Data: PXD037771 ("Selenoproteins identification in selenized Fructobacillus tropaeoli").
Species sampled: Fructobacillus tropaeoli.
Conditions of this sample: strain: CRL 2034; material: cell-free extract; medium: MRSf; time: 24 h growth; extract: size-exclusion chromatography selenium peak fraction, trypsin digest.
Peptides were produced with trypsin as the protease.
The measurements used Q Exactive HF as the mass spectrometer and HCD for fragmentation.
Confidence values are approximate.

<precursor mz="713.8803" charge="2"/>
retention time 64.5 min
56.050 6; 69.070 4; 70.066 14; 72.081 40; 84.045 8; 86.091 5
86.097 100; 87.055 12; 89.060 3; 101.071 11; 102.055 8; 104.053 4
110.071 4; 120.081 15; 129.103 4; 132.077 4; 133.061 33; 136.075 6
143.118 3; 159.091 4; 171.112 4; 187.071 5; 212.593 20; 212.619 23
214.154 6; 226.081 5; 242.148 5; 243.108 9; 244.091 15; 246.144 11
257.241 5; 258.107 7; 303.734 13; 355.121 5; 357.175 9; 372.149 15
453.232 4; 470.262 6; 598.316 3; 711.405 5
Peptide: QILDQLVNQEIN (confident)
Mods: none
Elemental formula: C61H103N17O22
Monoisotopic mass: 1425.7464 Da
Mass error: -0.2 ppm
Explained intensity: 66%
Bonds covered: 6 of 11
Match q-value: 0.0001
Protein's organism: Fructobacillus tropaeoli
Precursor neutral mass: 1425.746 Da
Interpreted peaks: y1 133.061, y2 246.144, b2 242.148, b4 470.262, b5 598.316, b6 711.405, y3-H2O 357.175, b4-NH3 453.232, a1 101.071, a2 214.154, NQ internal 243.108, DQ internal 244.091, QE internal 258.107, NQE internal 372.149, Imm-V 72.081, Imm-E-H2O 84.045, Imm-L/I 86.097, Imm-N 87.055, Imm-E 102.055